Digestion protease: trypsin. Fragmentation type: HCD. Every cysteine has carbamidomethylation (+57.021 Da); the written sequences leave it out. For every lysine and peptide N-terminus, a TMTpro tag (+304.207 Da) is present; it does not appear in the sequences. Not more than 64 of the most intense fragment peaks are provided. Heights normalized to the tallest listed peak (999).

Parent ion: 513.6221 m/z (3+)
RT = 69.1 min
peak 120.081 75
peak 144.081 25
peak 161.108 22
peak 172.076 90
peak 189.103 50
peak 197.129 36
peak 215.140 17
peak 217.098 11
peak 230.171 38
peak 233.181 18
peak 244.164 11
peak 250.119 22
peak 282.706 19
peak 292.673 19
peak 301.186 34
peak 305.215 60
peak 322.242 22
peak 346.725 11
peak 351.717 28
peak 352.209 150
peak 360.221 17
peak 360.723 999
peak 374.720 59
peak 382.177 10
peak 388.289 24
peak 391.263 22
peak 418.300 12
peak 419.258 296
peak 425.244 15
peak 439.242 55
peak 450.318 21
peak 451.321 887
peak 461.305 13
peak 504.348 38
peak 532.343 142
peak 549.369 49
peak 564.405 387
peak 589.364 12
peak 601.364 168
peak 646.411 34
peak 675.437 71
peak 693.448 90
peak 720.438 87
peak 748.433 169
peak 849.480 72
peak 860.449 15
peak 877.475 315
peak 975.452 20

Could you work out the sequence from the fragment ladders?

Precursor m/z 513.6221, charge 3+, neutral mass 1537.844 Da.

The y series is read from the C-terminus and starts from water plus a proton (19.018):
y1 451.321: +432.303 = K(+304.21)
y2 564.405: +113.084 = L/I
y3 693.448: +129.043 = E
Step from the final y ion to the whole peptide (MH+): 845.40 = an open gap

The b-ion series, read from the N-terminus, with a start of 1.007 (one proton):
b1 419.258: +418.251 = N with the terminal +304.21
b2 532.343: +113.085 = L/I
b(n) 975.452: +443.109 = an open gap
MH+ minus water minus the last b ion: 545.39 = a mass that would fit K(+304.21) + L/I

Given the precursor mass, the b ion at 532.343 and the y ion at 693.448 break bonds that are 314.07 apart: an open gap

Result: NL<314.07>ELK, incomplete where a mass is shown. L stands for leucine or isoleucine, which have the same mass.

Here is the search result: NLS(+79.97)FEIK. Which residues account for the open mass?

314.07 Da is S(+79.97)F, whose residues add up to 314.067.
Whole peptide: calculated 1537.840 Da, measured 1537.844.

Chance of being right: 0.99
Peak annotations:
ion	m/z
y1	451.32
y2	564.41
y2^2+	282.71
y3	693.45
b1	419.26
b2	532.34
b5	975.45
y3-18	675.44
b3-98	601.36
b4-98	748.43
b5-98	877.48
a1	391.26
a2	504.35
immonium F	120.08
whole tag	305.22